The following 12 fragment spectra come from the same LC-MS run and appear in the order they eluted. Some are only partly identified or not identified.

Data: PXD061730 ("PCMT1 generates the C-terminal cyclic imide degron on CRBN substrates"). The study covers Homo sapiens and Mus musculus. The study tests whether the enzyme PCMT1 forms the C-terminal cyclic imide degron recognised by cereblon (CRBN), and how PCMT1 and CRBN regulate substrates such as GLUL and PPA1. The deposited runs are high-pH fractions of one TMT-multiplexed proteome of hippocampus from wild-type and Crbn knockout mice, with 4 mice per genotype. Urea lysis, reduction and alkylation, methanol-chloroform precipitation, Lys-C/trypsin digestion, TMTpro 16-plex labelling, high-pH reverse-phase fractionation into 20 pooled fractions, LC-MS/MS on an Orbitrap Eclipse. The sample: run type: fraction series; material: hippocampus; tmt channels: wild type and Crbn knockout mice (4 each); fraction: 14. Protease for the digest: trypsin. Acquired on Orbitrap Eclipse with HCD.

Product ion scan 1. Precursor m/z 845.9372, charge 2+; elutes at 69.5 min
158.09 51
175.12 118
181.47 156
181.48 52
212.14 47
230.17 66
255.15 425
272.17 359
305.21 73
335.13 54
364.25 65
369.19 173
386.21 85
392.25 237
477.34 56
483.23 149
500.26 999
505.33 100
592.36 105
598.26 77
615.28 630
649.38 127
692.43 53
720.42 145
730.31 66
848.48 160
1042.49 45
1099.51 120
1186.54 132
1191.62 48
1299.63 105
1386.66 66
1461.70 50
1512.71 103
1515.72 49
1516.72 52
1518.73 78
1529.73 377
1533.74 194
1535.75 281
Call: (tmtpro)-SLSGAQIDDNNPR (almost certain, 99%)
Modified residues: a TMTpro tag on the N-terminus
Bond coverage: 12 of 12
Marked peaks:
158.09 51 y1-NH3
175.12 118 y1
181.47 156 n/a
181.48 52 n/a
212.14 47 n/a
230.17 66 n/a
255.15 425 y2-NH3
272.17 359 y2
305.21 73 whole tag
335.13 54 n/a
364.25 65 a1
369.19 173 y3-NH3
386.21 85 y3
392.25 237 b1
477.34 56 a2
483.23 149 y4-NH3
500.26 999 y4
505.33 100 b2
592.36 105 b3
598.26 77 y5-NH3
615.28 630 y5
649.38 127 b4
692.43 53 a5
720.42 145 b5
730.31 66 y6
848.48 160 b6
1042.49 45 y9
1099.51 120 y10
1186.54 132 y11
1191.62 48 b9
1299.63 105 y12
1386.66 66 n/a
1461.70 50 n/a
1512.71 103 n/a
1515.72 49 n/a
1516.72 52 n/a
1518.73 78 n/a
1529.73 377 n/a
1533.74 194 n/a
1535.75 281 n/a

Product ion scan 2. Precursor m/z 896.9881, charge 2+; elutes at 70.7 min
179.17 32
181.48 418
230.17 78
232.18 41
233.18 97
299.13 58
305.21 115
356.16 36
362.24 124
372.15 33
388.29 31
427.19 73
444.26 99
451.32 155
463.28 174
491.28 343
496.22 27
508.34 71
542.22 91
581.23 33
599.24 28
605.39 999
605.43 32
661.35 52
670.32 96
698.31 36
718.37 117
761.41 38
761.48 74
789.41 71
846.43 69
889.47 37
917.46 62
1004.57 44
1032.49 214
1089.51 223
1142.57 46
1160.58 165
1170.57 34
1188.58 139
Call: (tmtpro)-GEP(ox)GGAGADGVPGK(tmtpro) (more likely than not, 75%); something unlisted (less likely, 25%)
Marked peaks:
179.17 32 n/a
181.48 418 n/a
230.17 78 n/a
232.18 41 n/a
233.18 97 n/a
299.13 58 int P(ox)GGA
305.21 115 whole tag
356.16 36 int P(ox)GGAG
362.24 124 b1
372.15 33 n/a
388.29 31 n/a
427.19 73 int P(ox)GGAGA
444.26 99 n/a
451.32 155 y1
463.28 174 a2
491.28 343 b2
496.22 27 n/a
508.34 71 y2
542.22 91 n/a
581.23 33 n/a
599.24 28 n/a
605.39 999 y3
605.43 32 n/a
661.35 52 b4
670.32 96 n/a
698.31 36 n/a
718.37 117 b5
761.41 38 a6
761.48 74 y5
789.41 71 b6
846.43 69 b7
889.47 37 a8
917.46 62 b8
1004.57 44 y8
1032.49 214 b9
1089.51 223 b10
1142.57 46 n/a
1160.58 165 a11
1170.57 34 b11-H2O
1188.58 139 b11

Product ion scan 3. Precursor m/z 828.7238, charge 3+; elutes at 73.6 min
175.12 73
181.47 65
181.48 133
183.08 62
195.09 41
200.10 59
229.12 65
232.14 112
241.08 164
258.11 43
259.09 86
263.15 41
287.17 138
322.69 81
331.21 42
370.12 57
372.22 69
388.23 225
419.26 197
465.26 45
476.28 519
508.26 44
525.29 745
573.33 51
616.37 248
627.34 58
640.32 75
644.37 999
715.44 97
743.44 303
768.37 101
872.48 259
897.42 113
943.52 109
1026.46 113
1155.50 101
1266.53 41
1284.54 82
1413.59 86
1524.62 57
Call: (tmtpro)-NGPAVEAQEEEEEQDHGVGR (almost certain, 99%)
Modified residues: a TMTpro tag on the N-terminus
Bond coverage: 19 of 19
Marked peaks:
175.12 73 y1
181.47 65 n/a
181.48 133 n/a
183.08 62 n/a
195.09 41 int HG
200.10 59 int AQ
229.12 65 int VE
232.14 112 y2
241.08 164 int EE-H2O
258.11 43 int QE
259.09 86 int EE
263.15 41 y5 2+
287.17 138 n/a
322.69 81 n/a
331.21 42 y3
370.12 57 n/a
372.22 69 n/a
388.23 225 y4
419.26 197 b1
465.26 45 n/a
476.28 519 b2
508.26 44 y5-NH3
525.29 745 y5
573.33 51 b3
616.37 248 a4
627.34 58 b4-NH3
640.32 75 y6
644.37 999 b4
715.44 97 a5
743.44 303 b5
768.37 101 y7
872.48 259 b6
897.42 113 y8
943.52 109 b7
1026.46 113 y9
1155.50 101 y10
1266.53 41 y11-H2O
1284.54 82 y11
1413.59 86 y12
1524.62 57 y13-NH3

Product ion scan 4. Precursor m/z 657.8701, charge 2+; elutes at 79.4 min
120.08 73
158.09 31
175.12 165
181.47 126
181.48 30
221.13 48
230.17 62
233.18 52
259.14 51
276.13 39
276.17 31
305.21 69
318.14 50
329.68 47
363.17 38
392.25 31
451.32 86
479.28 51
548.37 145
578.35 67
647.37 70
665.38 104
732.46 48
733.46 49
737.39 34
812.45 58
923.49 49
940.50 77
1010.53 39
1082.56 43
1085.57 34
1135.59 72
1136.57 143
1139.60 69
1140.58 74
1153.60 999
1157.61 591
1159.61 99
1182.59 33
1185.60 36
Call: (tmtpro)-SSVSFQVTR (almost certain, 99%)
Modified residues: a TMTpro tag on the N-terminus
Bond coverage: 8 of 8
Taxon: Mus musculus
Marked peaks:
120.08 73 Imm-F
158.09 31 y1-NH3
175.12 165 y1
181.47 126 n/a
181.48 30 n/a
221.13 48 n/a
230.17 62 n/a
233.18 52 n/a
259.14 51 y2-NH3
276.13 39 n/a
276.17 31 y2
305.21 69 whole tag
318.14 50 n/a
329.68 47 n/a
363.17 38 int SFQ
392.25 31 b1
451.32 86 n/a
479.28 51 b2
548.37 145 n/a
578.35 67 b3
647.37 70 b4-H2O
665.38 104 b4
732.46 48 n/a
733.46 49 n/a
737.39 34 y6
812.45 58 b5
923.49 49 y8
940.50 77 b6
1010.53 39 n/a
1082.56 43 n/a
1085.57 34 n/a
1135.59 72 n/a
1136.57 143 n/a
1139.60 69 n/a
1140.58 74 n/a
1153.60 999 n/a
1157.61 591 n/a
1159.61 99 n/a
1182.59 33 n/a
1185.60 36 n/a

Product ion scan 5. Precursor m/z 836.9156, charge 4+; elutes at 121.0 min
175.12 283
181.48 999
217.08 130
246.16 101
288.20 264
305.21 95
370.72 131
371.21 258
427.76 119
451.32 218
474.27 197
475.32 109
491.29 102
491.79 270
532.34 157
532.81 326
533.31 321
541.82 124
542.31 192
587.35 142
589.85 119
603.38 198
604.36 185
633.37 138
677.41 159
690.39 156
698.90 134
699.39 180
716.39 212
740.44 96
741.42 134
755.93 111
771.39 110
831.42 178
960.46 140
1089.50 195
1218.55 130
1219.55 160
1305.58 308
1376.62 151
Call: (tmtpro)-AVQ(deam)HLQTISNLSENQASEEEDELGELR (about even, 40%); (tmtpro)-AVQHLQTISN(deam)LSENQASEEEDELGELR (about even, 40%); (tmtpro)-AVQHLQ(deam)TISNLSENQASEEEDELGELR (less likely, 5%)
Taxon: Mus musculus
Marked peaks (first sequence):
175.12 283 y1
181.48 999 n/a
217.08 130 int SE
246.16 101 n/a
288.20 264 y2
305.21 95 whole tag
370.72 131 n/a
371.21 258 b4 2+
427.76 119 b5 2+
451.32 218 n/a
474.27 197 y4
475.32 109 b2
491.29 102 n/a
491.79 270 b6 2+
532.34 157 n/a
532.81 326 n/a
533.31 321 b7-H2O 2+
541.82 124 n/a
542.31 192 b7 2+
587.35 142 y5
589.85 119 b8-H2O 2+
603.38 198 n/a
604.36 185 b3
633.37 138 b9-H2O 2+
677.41 159 n/a
690.39 156 b10-H2O 2+
698.90 134 n/a
699.39 180 b10 2+
716.39 212 y6
740.44 96 n/a
741.42 134 b4
755.93 111 b11 2+
771.39 110 n/a
831.42 178 y7
960.46 140 y8
1089.50 195 y9
1218.55 130 y10
1219.55 160 y10 13C
1305.58 308 y11
1376.62 151 y12

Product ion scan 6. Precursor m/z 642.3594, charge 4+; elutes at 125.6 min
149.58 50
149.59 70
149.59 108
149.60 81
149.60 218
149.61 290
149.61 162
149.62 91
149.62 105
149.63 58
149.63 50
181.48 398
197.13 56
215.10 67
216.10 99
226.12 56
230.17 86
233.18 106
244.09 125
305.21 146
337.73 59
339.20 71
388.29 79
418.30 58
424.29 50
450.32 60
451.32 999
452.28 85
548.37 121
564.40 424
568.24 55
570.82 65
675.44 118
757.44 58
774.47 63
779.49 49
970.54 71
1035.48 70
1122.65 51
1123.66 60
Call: VDQDQNVVHPQLLSLTSQLK(tmtpro) (highly likely, 90%)
Modified residues: a TMTpro tag on K20
Bond coverage: 5 of 19
Marked peaks:
149.58 50 n/a
149.59 70 n/a
149.59 108 n/a
149.60 81 n/a
149.60 218 n/a
149.61 290 n/a
149.61 162 n/a
149.62 91 n/a
149.62 105 n/a
149.63 58 n/a
149.63 50 n/a
181.48 398 n/a
197.13 56 n/a
215.10 67 b2
216.10 99 n/a
226.12 56 n/a
230.17 86 n/a
233.18 106 n/a
244.09 125 n/a
305.21 146 whole tag
337.73 59 n/a
339.20 71 int PQL
388.29 79 n/a
418.30 58 n/a
424.29 50 n/a
450.32 60 n/a
451.32 999 y1
452.28 85 int PQLL
548.37 121 n/a
564.40 424 y2
568.24 55 b5-H2O
570.82 65 n/a
675.44 118 y3-NH3
757.44 58 n/a
774.47 63 n/a
779.49 49 y4
970.54 71 n/a
1035.48 70 b9
1122.65 51 n/a
1123.66 60 n/a

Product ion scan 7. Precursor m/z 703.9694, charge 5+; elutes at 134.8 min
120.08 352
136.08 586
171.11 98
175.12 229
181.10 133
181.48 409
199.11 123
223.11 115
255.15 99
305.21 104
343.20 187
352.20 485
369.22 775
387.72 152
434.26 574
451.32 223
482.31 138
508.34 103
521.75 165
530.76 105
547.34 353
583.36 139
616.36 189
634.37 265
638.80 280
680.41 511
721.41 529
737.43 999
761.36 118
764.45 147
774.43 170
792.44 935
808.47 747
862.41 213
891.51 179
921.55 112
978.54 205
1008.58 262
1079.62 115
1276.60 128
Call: (tmtpro)-ELSSAVSPPNLHSDTPTFSYASLAGPTIPPR as its M+2 isotope (highly likely, 95%)
Modified residues: a TMTpro tag on the N-terminus
Bond coverage: 17 of 30
Taxon: Mus musculus
Marked peaks:
120.08 352 Imm-F
136.08 586 Imm-Y
171.11 98 int AV
175.12 229 y1
181.10 133 int TP-H2O
181.48 409 n/a
199.11 123 int TP
223.11 115 n/a
255.15 99 y2-NH3
305.21 104 whole tag
343.20 187 int ASLA
352.20 485 y3-NH3
369.22 775 y3
387.72 152 n/a
434.26 574 b1
451.32 223 n/a
482.31 138 y4
508.34 103 n/a
521.75 165 n/a
530.76 105 n/a
547.34 353 b2
583.36 139 y5
616.36 189 b3-H2O
634.37 265 b3
638.80 280 n/a
680.41 511 y6
721.41 529 b4
737.43 999 y7
761.36 118 n/a
764.45 147 a5
774.43 170 b5-H2O
792.44 935 b5
808.47 747 y8
862.41 213 n/a
891.51 179 b6
921.55 112 y9
978.54 205 b7
1008.58 262 y10
1079.62 115 y11
1276.60 128 n/a

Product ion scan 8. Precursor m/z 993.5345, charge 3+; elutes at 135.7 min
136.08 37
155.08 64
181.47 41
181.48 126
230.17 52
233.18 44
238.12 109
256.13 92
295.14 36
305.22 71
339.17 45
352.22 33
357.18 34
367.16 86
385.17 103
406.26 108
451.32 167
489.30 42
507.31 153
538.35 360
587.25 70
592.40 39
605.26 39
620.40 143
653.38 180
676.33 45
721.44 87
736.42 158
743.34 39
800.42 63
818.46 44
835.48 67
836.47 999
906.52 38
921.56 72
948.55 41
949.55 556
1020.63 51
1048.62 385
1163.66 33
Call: (tmtpro)-TTLTDLVPGTEYGVGISAVM(ox)N(deam)SK(tmtpro) (highly likely, 95%)
Modified residues: a TMTpro tag on the N-terminus, oxidation on M20, deamidation on N21 and a TMTpro tag on K23
Bond coverage: 11 of 22
Taxon: Mus musculus
Marked peaks:
136.08 37 Imm-Y
155.08 64 int PG
181.47 41 n/a
181.48 126 n/a
230.17 52 n/a
233.18 44 n/a
238.12 109 int PGT-H2O
256.13 92 int PGT
295.14 36 n/a
305.22 71 whole tag
339.17 45 n/a
352.22 33 n/a
357.18 34 n/a
367.16 86 n/a
385.17 103 int PGTE
406.26 108 b1
451.32 167 y1
489.30 42 b2-H2O
507.31 153 b2
538.35 360 y2
587.25 70 n/a
592.40 39 a3
605.26 39 int PGTEYG
620.40 143 b3
653.38 180 y3
676.33 45 n/a
721.44 87 b4
736.42 158 y4-CH4SO
743.34 39 n/a
800.42 63 y4
818.46 44 b5-H2O
835.48 67 n/a
836.47 999 b5
906.52 38 y6-CH4SO
921.56 72 a6
948.55 41 n/a
949.55 556 b6
1020.63 51 a7
1048.62 385 b7
1163.66 33 y9-CH4SO

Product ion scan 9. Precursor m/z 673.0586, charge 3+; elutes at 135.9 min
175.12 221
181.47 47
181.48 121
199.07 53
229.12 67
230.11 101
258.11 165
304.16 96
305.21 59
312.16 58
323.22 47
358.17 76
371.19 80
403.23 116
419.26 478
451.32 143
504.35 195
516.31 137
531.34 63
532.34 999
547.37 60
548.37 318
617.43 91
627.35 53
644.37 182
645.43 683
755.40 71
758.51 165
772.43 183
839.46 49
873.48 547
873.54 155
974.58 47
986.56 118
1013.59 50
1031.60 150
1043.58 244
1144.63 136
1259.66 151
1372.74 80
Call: (tmtpro)-NLILDTGITQQLVER (almost certain, 99%)
Modified residues: a TMTpro tag on the N-terminus
Bond coverage: 14 of 14
Marked peaks:
175.12 221 y1
181.47 47 n/a
181.48 121 n/a
199.07 53 n/a
229.12 67 int LD
230.11 101 int TQ
258.11 165 n/a
304.16 96 y2
305.21 59 whole tag
312.16 58 n/a
323.22 47 n/a
358.17 76 int TQQ
371.19 80 n/a
403.23 116 y3
419.26 478 b1
451.32 143 n/a
504.35 195 a2
516.31 137 y4
531.34 63 n/a
532.34 999 b2
547.37 60 n/a
548.37 318 n/a
617.43 91 a3
627.35 53 y5-NH3
644.37 182 y5
645.43 683 b3
755.40 71 y6-NH3
758.51 165 b4
772.43 183 y6
839.46 49 n/a
873.48 547 y7
873.54 155 b5
974.58 47 b6
986.56 118 y8
1013.59 50 b7-H2O
1031.60 150 b7
1043.58 244 y9
1144.63 136 y10
1259.66 151 y11
1372.74 80 y12

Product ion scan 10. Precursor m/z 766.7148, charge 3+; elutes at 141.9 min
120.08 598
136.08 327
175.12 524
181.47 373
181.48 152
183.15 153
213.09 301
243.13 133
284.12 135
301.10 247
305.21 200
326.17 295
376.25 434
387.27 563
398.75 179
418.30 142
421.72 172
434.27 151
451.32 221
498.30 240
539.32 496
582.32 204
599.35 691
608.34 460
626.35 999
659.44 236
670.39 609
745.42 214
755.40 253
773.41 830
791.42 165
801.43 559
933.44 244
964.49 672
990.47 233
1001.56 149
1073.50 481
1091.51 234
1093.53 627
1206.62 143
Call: (tmtpro)-AYSFC(cam)GTIEYMAPDIVR as its M+1 isotope (almost certain, 99%)
Modified residues: a TMTpro tag on the N-terminus and carbamidomethylation on C5
Bond coverage: 14 of 16
Marked peaks:
120.08 598 Imm-F
136.08 327 Imm-Y
175.12 524 y1
181.47 373 n/a
181.48 152 n/a
183.15 153 n/a
213.09 301 int PD
243.13 133 int IE
284.12 135 int APD
301.10 247 n/a
305.21 200 whole tag
326.17 295 int PDI
376.25 434 b1
387.27 563 y3
398.75 179 n/a
418.30 142 n/a
421.72 172 n/a
434.27 151 n/a
451.32 221 n/a
498.30 240 n/a
539.32 496 b2
582.32 204 y5-NH3
599.35 691 y5
608.34 460 b3-H2O
626.35 999 b3
659.44 236 n/a
670.39 609 y6
745.42 214 a4
755.40 253 b4-H2O
773.41 830 b4
791.42 165 n/a
801.43 559 y7
933.44 244 b5
964.49 672 y8
990.47 233 b6
1001.56 149 n/a
1073.50 481 b7-H2O
1091.51 234 b7
1093.53 627 y9
1206.62 143 y10

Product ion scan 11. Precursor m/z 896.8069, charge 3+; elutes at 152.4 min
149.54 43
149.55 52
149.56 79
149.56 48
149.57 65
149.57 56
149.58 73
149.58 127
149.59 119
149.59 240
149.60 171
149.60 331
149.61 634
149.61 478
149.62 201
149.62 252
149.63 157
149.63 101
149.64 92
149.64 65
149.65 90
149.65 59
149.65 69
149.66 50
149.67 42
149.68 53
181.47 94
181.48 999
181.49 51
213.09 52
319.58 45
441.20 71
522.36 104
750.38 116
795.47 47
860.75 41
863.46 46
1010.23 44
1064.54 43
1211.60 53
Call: (tmtpro)-LGC(cam)DISNFPDLDLQC(cam)IAK(tmtpro) as its M+1 isotope (highly likely, 85%); something unlisted (less likely, 15%)
Modified residues: a TMTpro tag on the N-terminus, carbamidomethylation on C3, carbamidomethylation on C15 and a TMTpro tag on K18
Bond coverage: 6 of 17
Taxon: Mus musculus
Marked peaks:
149.54 43 n/a
149.55 52 n/a
149.56 79 n/a
149.56 48 n/a
149.57 65 n/a
149.57 56 n/a
149.58 73 n/a
149.58 127 n/a
149.59 119 n/a
149.59 240 n/a
149.60 171 n/a
149.60 331 n/a
149.61 634 n/a
149.61 478 n/a
149.62 201 n/a
149.62 252 n/a
149.63 157 n/a
149.63 101 n/a
149.64 92 n/a
149.64 65 n/a
149.65 90 n/a
149.65 59 n/a
149.65 69 n/a
149.66 50 n/a
149.67 42 n/a
149.68 53 n/a
181.47 94 n/a
181.48 999 n/a
181.49 51 n/a
213.09 52 n/a
319.58 45 n/a
441.20 71 n/a
522.36 104 y2
750.38 116 b4
795.47 47 y4
860.75 41 n/a
863.46 46 b5
1010.23 44 n/a
1064.54 43 b7
1211.60 53 b8

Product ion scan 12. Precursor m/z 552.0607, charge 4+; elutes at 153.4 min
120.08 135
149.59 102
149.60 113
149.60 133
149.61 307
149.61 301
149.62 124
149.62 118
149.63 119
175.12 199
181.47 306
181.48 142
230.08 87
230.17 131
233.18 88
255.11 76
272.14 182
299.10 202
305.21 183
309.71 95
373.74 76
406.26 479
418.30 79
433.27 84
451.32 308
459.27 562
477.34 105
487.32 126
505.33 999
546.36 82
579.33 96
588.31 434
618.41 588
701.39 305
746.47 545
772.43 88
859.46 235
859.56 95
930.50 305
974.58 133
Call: (tmtpro)-TVLQIDNSVASALEGINR as its M+1 isotope (almost certain, 99%)
Modified residues: a TMTpro tag on the N-terminus
Bond coverage: 13 of 17
Taxon: Mus musculus
Marked peaks:
120.08 135 n/a
149.59 102 n/a
149.60 113 n/a
149.60 133 n/a
149.61 307 n/a
149.61 301 n/a
149.62 124 n/a
149.62 118 n/a
149.63 119 n/a
175.12 199 y1
181.47 306 n/a
181.48 142 n/a
230.08 87 int DN
230.17 131 n/a
233.18 88 n/a
255.11 76 n/a
272.14 182 y2-NH3
299.10 202 n/a
305.21 183 whole tag
309.71 95 n/a
373.74 76 n/a
406.26 479 b1
418.30 79 n/a
433.27 84 n/a
451.32 308 n/a
459.27 562 y4
477.34 105 a2
487.32 126 b2-H2O
505.33 999 b2
546.36 82 n/a
579.33 96 n/a
588.31 434 y5
618.41 588 b3
701.39 305 y6
746.47 545 b4
772.43 88 y7
859.46 235 y8
859.56 95 b5
930.50 305 y9
974.58 133 b6